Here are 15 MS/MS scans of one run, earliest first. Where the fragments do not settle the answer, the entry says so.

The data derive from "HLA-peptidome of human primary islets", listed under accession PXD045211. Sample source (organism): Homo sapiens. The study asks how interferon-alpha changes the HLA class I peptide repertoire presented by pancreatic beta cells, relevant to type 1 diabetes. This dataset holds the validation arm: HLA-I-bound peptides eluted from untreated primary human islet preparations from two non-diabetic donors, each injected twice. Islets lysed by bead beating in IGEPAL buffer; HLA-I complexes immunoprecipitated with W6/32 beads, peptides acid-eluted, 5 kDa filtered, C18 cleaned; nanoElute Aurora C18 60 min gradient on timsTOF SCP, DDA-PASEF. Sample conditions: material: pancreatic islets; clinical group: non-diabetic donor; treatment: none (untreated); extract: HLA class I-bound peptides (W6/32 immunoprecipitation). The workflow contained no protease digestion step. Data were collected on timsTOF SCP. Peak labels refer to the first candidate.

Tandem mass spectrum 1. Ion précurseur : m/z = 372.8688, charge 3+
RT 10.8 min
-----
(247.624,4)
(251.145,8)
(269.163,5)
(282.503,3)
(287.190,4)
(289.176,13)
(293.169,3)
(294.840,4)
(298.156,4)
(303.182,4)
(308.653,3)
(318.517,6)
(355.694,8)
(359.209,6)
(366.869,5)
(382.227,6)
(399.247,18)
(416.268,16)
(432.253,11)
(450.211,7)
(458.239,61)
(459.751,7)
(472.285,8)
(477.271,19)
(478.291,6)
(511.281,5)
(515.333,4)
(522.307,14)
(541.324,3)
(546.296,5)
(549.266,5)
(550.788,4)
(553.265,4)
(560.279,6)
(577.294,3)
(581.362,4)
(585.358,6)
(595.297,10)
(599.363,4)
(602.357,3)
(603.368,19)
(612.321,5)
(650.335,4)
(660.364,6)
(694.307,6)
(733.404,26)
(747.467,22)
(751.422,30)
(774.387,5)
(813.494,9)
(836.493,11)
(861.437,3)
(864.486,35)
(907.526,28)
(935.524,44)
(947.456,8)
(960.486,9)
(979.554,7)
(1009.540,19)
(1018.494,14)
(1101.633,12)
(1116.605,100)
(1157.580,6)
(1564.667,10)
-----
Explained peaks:
- 522.307: y4
- 774.387: y6
- 861.437: y7
- 960.486: y8
- 458.239: b4
- 595.297: b5
- 298.156: b5^2
- 751.422: b6
- 864.486: b7
- 935.524: b8
- 577.294: b5-H2O
- 733.404: b6-H2O
- 459.751: b8-NH3^2
- 836.493: a7
- 907.526: a8
- 366.869: p-H2O^3
- 1116.605: p
- 478.291: int HRIA
First choice: RVSDHRIAY, probability 0.99

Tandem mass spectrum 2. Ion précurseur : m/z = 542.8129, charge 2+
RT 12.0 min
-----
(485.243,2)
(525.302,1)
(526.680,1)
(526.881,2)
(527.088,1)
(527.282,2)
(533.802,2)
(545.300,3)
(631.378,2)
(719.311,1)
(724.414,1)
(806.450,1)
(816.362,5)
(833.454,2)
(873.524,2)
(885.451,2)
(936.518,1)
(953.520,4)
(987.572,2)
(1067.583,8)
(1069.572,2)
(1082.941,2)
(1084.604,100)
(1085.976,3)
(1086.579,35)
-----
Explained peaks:
- 631.378: y6
- 873.524: y8
- 987.572: y9
- 724.414: b7
- 953.520: b9
- 936.518: b9-NH3
- 533.802: p-H2O^2
- 1084.604: p
First choice: PNNKAAKTQL, probability 0.90

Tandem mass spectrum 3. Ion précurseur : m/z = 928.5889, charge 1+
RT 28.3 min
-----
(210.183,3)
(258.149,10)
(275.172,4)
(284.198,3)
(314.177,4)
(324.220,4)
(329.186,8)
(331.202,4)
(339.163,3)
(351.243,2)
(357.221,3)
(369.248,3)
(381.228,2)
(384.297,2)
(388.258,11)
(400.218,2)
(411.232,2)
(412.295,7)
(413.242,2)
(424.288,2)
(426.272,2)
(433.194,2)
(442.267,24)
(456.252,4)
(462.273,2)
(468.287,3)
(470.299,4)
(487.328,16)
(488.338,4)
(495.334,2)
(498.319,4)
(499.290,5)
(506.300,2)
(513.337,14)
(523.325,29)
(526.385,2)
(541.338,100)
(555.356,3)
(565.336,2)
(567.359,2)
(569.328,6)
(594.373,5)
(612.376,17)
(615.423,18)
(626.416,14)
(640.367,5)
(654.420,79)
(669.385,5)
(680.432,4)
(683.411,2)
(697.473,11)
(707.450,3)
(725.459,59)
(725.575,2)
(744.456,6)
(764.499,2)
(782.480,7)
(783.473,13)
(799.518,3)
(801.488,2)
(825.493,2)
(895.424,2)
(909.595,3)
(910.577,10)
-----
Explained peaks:
- 275.172: y3
- 388.258: y4
- 487.328: y5
- 615.423: y6
- 744.456: y7
- 314.177: b3
- 442.267: b4
- 541.338: b5
- 654.420: b6
- 725.459: b7
- 782.480: b8
- 470.299: y5-NH3
- 523.325: b5-H2O
- 707.450: b7-H2O
- 513.337: a5
- 697.473: a7
- 910.577: p-H2O
- 258.149: int EK
- 284.198: int VLA
- 329.186: int AEK
- 357.221: int EKV
- 412.295: int KVLA
- 488.338: y5 M+1
First choice: LAEKVLAGK, probability 0.99

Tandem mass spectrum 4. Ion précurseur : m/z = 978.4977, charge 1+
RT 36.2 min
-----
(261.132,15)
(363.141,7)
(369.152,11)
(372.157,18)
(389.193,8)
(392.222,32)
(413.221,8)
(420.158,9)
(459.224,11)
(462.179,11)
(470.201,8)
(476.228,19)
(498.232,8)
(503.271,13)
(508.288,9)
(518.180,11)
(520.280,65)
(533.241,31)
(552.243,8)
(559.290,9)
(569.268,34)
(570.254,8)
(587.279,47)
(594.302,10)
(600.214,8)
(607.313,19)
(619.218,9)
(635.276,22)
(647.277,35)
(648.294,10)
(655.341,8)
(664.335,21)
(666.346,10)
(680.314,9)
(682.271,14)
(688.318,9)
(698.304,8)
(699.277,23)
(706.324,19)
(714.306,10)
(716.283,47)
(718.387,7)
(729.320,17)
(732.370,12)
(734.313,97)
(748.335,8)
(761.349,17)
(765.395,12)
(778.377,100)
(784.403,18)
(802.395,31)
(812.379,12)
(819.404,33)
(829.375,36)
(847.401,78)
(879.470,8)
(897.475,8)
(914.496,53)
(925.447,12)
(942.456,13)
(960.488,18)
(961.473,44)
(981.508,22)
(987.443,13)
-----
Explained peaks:
- 392.222: y3
- 520.280: y4
- 607.313: y5
- 664.335: y6
- 778.377: y7
- 459.224: b5
- 587.279: b6
- 734.313: b7
- 847.401: b8
- 761.349: y7-NH3
- 569.268: b6-H2O
- 570.254: b6-NH3
- 559.290: a6
- 706.324: a7
- 819.404: a8
- 914.496: p-CH4SO
- 960.488: p-H2O
- 961.473: p-NH3
- 261.132: int M(ox)L
- 420.158: int GSQM(ox)
First choice: TVNGSQM(ox)LL, probability 0.99

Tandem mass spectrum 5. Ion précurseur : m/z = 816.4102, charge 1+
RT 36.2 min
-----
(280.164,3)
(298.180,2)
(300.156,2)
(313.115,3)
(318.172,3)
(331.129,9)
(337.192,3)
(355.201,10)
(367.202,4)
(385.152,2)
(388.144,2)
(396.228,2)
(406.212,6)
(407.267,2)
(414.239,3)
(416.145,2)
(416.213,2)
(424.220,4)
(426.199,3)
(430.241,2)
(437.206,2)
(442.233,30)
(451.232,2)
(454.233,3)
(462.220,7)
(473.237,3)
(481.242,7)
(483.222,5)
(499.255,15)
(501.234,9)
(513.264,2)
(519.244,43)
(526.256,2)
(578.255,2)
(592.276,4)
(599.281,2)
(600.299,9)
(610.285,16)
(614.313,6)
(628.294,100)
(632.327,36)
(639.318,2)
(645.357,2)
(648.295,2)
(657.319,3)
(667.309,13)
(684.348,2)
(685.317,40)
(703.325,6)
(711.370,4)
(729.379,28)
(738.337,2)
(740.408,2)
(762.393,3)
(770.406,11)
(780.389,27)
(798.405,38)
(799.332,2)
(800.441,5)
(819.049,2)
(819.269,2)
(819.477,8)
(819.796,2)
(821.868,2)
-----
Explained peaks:
- 318.172: y3
- 462.220: y5
- 519.244: y6
- 632.327: y7
- 729.379: y8
- 298.180: b3
- 355.201: b4
- 442.233: b5
- 499.255: b6
- 628.294: b7
- 685.317: b8
- 300.156: y3-H2O
- 501.234: y6-H2O
- 614.313: y7-H2O
- 711.370: y8-H2O
- 337.192: b4-H2O
- 424.220: b5-H2O
- 481.242: b6-H2O
- 610.285: b7-H2O
- 667.309: b8-H2O
- 414.239: a5
- 600.299: a7
- 657.319: a8
- 798.405: p-H2O
- 331.129: int GSGE
First choice: SPLGSGEGL, probability 0.99

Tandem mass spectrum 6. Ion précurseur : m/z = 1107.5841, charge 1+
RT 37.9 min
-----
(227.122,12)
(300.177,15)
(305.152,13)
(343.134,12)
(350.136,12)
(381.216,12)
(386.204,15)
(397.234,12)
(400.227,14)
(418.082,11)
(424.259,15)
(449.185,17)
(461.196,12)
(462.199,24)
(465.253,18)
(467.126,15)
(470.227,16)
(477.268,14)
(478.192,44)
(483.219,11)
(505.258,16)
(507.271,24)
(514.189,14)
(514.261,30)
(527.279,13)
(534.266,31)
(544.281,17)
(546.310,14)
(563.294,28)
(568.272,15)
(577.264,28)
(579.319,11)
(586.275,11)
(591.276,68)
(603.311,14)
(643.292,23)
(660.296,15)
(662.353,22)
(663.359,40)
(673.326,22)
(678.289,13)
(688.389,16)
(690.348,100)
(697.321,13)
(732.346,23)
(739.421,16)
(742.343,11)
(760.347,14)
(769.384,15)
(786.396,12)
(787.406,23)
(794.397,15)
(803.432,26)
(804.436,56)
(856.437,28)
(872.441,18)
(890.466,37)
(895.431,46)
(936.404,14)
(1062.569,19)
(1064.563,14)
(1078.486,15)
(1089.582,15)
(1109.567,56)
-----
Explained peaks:
- 305.152: y3
- 546.310: y5
- 603.311: y6
- 732.346: y7
- 895.431: y8
- 505.258: b4
- 690.348: b6
- 803.432: b7
- 890.466: b8
- 400.227: y4-H2O
- 586.275: y6-NH3
- 544.281: b5-H2O
- 673.326: b6-NH3
- 786.396: b7-NH3
- 872.441: b8-H2O
- 477.268: a4
- 662.353: a6
- 1089.582: p-H2O
- 350.136: int YEG
- 386.204: int GQLS
- 478.192: int YEGQ
First choice: LVYEGQLSQA, probability 0.99

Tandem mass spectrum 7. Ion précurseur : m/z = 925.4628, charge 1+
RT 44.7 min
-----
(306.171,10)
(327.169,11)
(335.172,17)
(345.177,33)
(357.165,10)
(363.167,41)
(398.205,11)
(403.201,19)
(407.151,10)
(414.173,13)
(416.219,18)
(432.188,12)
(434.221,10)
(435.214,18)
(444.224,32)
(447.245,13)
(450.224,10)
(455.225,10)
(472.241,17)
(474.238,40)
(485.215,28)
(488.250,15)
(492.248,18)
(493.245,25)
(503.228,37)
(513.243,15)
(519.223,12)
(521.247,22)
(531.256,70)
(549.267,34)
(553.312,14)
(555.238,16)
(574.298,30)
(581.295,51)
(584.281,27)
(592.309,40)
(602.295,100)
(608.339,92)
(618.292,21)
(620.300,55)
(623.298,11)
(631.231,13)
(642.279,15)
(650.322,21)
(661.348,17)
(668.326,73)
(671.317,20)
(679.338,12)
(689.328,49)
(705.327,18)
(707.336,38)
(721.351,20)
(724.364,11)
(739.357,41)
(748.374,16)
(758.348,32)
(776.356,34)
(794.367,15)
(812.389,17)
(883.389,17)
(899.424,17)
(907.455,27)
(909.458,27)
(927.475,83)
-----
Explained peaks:
- 306.171: y3
- 434.221: y5
- 581.295: y6
- 668.326: y7
- 739.357: y8
- 345.177: b4
- 492.248: b5
- 549.267: b6
- 620.300: b7
- 707.336: b8
- 794.367: b9
- 416.219: y5-H2O
- 650.322: y7-H2O
- 721.351: y8-H2O
- 474.238: b5-H2O
- 531.256: b6-H2O
- 602.295: b7-H2O
- 689.328: b8-H2O
- 776.356: b9-H2O
- 592.309: a7
- 679.338: a8
- 907.455: p-H2O
- 363.167: int ASFG
First choice: SVASFGASSL, probability 0.99

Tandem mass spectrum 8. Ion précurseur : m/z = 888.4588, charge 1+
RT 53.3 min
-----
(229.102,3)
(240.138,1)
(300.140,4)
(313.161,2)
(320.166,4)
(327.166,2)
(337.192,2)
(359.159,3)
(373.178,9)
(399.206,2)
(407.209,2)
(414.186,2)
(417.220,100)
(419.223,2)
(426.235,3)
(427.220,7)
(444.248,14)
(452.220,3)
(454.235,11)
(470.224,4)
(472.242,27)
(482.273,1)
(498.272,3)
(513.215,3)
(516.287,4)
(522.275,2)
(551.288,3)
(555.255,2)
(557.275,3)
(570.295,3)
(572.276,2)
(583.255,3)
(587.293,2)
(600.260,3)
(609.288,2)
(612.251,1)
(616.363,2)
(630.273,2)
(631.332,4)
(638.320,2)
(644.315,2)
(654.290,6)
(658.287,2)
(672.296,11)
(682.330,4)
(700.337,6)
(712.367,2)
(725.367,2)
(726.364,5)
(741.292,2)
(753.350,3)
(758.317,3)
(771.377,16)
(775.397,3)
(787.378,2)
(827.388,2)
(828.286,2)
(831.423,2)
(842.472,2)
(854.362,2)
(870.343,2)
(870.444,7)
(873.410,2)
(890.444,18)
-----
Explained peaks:
- 320.166: y3
- 417.220: y4
- 516.287: y5
- 831.423: y8
- 373.178: b4
- 472.242: b5
- 700.337: b7
- 771.377: b8
- 399.206: y4-H2O
- 454.235: b5-H2O
- 551.288: b6-H2O
- 682.330: b7-H2O
- 444.248: a5
- 870.444: p-H2O
- 229.102: int PM
- 300.140: int PMA
First choice: GSLDVPMAV, probability 0.99

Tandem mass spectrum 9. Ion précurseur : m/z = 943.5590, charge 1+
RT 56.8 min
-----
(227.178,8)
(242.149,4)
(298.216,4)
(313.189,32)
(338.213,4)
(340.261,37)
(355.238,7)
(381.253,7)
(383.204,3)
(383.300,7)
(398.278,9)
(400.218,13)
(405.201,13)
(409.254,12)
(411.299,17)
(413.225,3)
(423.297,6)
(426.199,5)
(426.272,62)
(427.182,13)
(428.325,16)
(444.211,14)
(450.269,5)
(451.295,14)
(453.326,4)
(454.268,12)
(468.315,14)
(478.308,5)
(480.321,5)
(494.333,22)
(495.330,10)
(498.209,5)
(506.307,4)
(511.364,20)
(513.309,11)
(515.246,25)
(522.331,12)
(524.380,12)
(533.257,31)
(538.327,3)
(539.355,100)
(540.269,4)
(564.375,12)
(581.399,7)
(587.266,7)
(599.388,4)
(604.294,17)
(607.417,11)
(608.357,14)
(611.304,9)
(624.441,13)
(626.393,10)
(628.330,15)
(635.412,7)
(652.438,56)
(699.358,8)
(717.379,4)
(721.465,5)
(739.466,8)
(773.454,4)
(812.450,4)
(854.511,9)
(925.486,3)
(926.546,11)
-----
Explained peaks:
- 405.201: y4
- 533.257: y5
- 604.294: y6
- 717.379: y7
- 227.178: b2
- 340.261: b3
- 411.299: b4
- 539.355: b5
- 652.438: b6
- 739.466: b7
- 854.511: b8
- 515.246: y5-H2O
- 587.266: y6-NH3
- 699.358: y7-H2O
- 812.450: y8-H2O
- 522.331: b5-NH3
- 635.412: b6-NH3
- 721.465: b7-H2O
- 383.300: a4
- 511.364: a5
- 624.441: a6
- 242.149: int QL
- 298.216: int LLA
- 313.189: int LAQ
- 400.218: int AQLS
- 426.272: int LLAQ
- 444.211: int QLSD
First choice: LLLAQLSDA, probability 0.99

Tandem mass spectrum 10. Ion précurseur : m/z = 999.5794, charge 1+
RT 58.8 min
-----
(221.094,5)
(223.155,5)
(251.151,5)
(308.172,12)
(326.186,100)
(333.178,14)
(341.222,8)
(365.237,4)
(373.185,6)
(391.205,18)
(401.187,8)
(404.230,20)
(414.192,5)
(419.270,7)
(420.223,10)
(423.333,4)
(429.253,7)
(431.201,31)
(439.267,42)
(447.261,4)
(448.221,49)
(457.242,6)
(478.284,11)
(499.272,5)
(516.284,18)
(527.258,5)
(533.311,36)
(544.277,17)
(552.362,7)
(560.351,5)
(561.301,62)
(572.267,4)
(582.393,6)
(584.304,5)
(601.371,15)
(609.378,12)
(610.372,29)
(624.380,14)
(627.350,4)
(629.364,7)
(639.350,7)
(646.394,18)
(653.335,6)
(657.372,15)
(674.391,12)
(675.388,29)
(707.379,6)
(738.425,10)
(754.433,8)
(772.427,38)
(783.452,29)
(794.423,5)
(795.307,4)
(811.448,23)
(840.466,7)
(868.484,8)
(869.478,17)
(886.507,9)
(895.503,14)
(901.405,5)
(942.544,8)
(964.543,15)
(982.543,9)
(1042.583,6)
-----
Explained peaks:
- 326.186: y3
- 439.267: y4
- 552.362: y5
- 609.378: y6
- 772.427: y7
- 391.205: b3
- 448.221: b4
- 561.301: b5
- 674.391: b6
- 811.448: b7
- 868.484: b8
- 308.172: y3-H2O
- 431.201: b4-NH3
- 544.277: b5-NH3
- 657.372: b6-NH3
- 794.423: b7-NH3
- 420.223: a4
- 533.311: a5
- 646.394: a6
- 783.452: a7
- 840.466: a8
- 982.543: p-NH3
- 221.094: int YG
- 223.155: int LH-CO
- 251.151: int LH
- 447.261: int LYGL
First choice: NLYGLLHGL, probability 0.99

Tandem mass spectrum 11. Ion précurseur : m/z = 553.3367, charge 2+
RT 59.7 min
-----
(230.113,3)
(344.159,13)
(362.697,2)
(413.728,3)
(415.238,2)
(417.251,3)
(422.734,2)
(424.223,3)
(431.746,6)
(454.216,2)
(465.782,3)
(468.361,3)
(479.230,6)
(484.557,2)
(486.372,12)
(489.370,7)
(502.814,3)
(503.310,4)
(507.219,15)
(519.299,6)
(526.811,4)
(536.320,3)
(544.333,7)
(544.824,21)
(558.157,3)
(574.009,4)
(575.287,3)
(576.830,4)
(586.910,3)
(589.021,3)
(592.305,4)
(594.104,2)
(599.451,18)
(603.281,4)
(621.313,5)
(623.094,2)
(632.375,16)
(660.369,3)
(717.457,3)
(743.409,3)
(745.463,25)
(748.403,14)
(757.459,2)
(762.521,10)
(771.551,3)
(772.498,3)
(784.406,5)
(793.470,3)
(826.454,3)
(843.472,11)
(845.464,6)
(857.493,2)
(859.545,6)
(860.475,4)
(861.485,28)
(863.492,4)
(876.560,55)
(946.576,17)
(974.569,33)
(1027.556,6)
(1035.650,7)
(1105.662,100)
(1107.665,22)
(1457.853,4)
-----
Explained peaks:
- 486.372: y4
- 599.451: y5
- 762.521: y6
- 876.560: y7
- 502.814: y8^2
- 230.113: b2
- 344.159: b3
- 507.219: b4
- 748.403: b6
- 861.485: b7
- 974.569: b8
- 468.361: y4-H2O
- 859.545: y7-NH3
- 603.281: b5-NH3
- 843.472: b7-H2O
- 422.734: b7-NH3^2
- 479.230: a4
- 946.576: a8
- 544.333: p-H2O^2
- 544.824: p-NH3^2
- 1105.662: p
- 519.299: int NYLK
- 503.310: y8^2 M+1
First choice: TQNYLKLLL, probability 0.99

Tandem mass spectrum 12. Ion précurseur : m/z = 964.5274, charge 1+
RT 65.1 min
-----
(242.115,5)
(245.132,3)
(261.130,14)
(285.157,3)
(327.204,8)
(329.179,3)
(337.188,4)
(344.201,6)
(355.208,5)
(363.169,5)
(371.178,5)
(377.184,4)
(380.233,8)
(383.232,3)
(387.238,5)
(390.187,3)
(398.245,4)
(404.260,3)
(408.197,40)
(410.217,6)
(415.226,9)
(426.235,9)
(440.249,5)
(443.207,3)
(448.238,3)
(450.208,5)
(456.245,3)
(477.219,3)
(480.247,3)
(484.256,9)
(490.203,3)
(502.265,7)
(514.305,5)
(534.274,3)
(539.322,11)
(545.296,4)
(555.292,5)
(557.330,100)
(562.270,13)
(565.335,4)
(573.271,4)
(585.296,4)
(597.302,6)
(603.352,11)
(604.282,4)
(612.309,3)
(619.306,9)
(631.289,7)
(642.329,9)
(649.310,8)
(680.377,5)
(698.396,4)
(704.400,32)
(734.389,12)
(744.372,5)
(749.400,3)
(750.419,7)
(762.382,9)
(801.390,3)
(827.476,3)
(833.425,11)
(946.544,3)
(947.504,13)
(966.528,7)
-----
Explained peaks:
- 557.330: y6
- 704.400: y7
- 261.130: b2
- 408.197: b3
- 562.270: b5
- 649.310: b6
- 762.382: b7
- 833.425: b8
- 539.322: y6-H2O
- 344.201: b3-CH4SO
- 585.296: b6-CH4SO
- 631.289: b6-H2O
- 698.396: b7-CH4SO
- 744.372: b7-H2O
- 534.274: a5
- 734.389: a7
- 947.504: p-NH3
- 242.115: int PGS
- 245.132: int FP
- 329.179: int GSIA
- 426.235: int PGSIA
First choice: M(ox)LFPGSIAL, probability 0.99

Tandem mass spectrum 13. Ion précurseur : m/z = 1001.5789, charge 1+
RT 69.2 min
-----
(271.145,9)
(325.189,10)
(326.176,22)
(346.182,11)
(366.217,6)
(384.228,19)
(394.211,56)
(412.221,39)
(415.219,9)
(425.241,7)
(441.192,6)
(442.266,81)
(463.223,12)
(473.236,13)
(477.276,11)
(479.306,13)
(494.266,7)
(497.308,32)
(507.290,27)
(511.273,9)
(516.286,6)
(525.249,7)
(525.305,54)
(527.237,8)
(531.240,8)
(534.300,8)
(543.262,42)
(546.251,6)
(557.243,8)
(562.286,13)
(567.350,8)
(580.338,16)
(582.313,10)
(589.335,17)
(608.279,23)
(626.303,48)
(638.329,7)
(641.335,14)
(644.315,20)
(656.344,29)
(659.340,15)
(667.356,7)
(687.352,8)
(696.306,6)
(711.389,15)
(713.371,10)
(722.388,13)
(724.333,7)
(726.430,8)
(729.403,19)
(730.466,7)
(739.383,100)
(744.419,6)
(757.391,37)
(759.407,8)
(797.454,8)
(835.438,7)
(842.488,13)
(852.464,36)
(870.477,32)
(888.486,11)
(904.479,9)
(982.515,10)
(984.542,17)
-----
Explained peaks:
- 477.276: y4
- 888.486: y8
- 325.189: b3
- 412.221: b4
- 525.305: b5
- 656.344: b6
- 757.391: b7
- 870.477: b8
- 394.211: b4-H2O
- 507.290: b5-H2O
- 638.329: b6-H2O
- 739.383: b7-H2O
- 852.464: b8-H2O
- 384.228: a4
- 497.308: a5
- 729.403: a7
- 842.488: a8
- 984.542: p-NH3
- 346.182: int IMT
- 543.262: int PNSIM
- 644.315: int PNSIMT
First choice: IPNSIMTIL, probability 0.99

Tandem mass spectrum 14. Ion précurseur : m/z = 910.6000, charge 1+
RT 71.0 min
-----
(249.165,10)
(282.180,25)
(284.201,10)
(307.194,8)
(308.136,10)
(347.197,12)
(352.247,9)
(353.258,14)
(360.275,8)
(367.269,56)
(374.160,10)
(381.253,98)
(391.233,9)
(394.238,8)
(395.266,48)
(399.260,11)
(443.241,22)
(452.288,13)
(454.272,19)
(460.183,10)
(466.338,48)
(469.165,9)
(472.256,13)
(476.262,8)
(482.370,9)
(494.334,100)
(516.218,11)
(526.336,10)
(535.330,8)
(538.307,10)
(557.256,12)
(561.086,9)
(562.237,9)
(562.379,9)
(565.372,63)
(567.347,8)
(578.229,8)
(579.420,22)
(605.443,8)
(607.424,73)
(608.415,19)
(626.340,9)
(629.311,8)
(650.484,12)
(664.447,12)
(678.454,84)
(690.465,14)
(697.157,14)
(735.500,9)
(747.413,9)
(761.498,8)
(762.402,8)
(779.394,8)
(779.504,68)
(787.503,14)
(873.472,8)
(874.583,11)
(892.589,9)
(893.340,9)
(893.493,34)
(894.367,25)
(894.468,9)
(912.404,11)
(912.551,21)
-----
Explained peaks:
- 282.180: b3
- 395.266: b4
- 494.334: b5
- 607.424: b6
- 678.454: b7
- 779.504: b8
- 399.260: y4-H2O
- 761.498: b8-H2O
- 367.269: a4
- 466.338: a5
- 579.420: a6
- 892.589: p-H2O
- 284.201: int ALV
- 381.253: int PALV
- 565.372: int PALVLA
First choice: LPALVLATL, probability 0.75 / PALLLGLTI, probability 0.20
The evidence is split between these peptides.

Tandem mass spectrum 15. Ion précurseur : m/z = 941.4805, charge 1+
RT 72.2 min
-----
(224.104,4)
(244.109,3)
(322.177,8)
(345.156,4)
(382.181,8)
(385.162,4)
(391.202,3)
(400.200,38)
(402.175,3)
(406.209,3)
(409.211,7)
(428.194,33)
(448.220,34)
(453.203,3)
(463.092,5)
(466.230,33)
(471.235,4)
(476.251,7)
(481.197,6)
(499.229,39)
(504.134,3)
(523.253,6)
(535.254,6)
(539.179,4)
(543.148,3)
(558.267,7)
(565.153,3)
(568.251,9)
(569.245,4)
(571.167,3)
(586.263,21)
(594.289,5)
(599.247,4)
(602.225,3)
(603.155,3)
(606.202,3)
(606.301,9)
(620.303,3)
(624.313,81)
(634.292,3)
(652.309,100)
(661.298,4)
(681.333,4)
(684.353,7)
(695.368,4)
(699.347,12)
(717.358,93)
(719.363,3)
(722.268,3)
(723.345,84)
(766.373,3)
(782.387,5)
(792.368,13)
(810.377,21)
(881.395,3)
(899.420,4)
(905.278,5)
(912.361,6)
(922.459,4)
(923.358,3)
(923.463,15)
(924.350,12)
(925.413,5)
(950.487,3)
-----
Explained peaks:
- 476.251: y4
- 620.303: y6
- 717.358: y7
- 322.177: b3
- 409.211: b4
- 466.230: b5
- 652.309: b6
- 723.345: b7
- 810.377: b8
- 699.347: y7-H2O
- 391.202: b4-H2O
- 448.220: b5-H2O
- 634.292: b6-H2O
- 792.368: b8-H2O
- 624.313: a6
- 782.387: a8
- 923.463: p-H2O
- 244.109: int GW
- 345.156: int WAS
- 402.175: int SGWA
- 428.194: int PSGW
- 499.229: int PSGWA
- 586.263: int PSGWAS
First choice: (pyro)-QLPSGWASI, probability 0.99